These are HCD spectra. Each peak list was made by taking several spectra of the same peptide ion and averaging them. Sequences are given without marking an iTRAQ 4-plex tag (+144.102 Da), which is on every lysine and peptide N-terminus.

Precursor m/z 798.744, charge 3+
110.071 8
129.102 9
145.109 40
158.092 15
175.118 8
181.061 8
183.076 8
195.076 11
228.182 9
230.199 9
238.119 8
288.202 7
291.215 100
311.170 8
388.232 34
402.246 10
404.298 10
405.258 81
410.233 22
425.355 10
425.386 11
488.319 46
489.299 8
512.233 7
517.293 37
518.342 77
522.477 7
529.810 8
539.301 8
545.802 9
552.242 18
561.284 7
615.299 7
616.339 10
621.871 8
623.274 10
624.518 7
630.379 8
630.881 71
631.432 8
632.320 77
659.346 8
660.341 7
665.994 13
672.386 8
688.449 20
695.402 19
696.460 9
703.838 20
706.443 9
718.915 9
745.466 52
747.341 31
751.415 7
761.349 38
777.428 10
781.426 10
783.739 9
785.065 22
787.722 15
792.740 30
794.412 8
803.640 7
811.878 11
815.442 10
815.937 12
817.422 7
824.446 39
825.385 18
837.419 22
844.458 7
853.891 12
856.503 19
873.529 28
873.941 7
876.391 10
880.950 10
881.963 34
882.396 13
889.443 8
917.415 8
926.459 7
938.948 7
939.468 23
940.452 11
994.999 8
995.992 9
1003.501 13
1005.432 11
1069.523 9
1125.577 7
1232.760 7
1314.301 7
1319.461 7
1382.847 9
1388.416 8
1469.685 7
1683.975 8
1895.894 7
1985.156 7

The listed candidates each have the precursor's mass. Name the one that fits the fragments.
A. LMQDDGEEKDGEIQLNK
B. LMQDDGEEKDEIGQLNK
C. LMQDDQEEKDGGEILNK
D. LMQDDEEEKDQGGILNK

Best fit: D
Series b and y, matched ions: 11 for A, 11 for B, 13 for C and 24 for D.

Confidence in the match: high
Labelled peaks:
cleaved tag 145.11
a(1) 230.20
y(1) 291.22
y(2)-NH3 388.23
internal-EK 402.25
y(2) 405.26
a(3) 489.30
b(3) 517.29
y(3) 518.34
b(4)-NH3 615.30
y(9)-H2O^2+ 621.87
y(9)^2+ 630.88
y(4) 631.43
b(4) 632.32
internal-EEEK 660.34
y(5) 688.45
y(10)^2+ 695.40
b(9)^2+ 703.84
y(6) 745.47
b(5) 747.34
y(11)-NH3^2+ 751.42
b(10)^2+ 761.35
precursor-H2O^3+ 792.74
y(12)-H2O^2+ 815.44
y(12)-NH3^2+ 815.94
y(12)^2+ 824.45
b(11)^2+ 825.39
b(12)^2+ 853.89
y(7)-NH3 856.50
y(7) 873.53
b(6) 876.39
y(13)^2+ 881.96
b(13)^2+ 882.40
b(14)^2+ 938.95
y(14)^2+ 939.47
y(15)^2+ 1003.50
b(7) 1005.43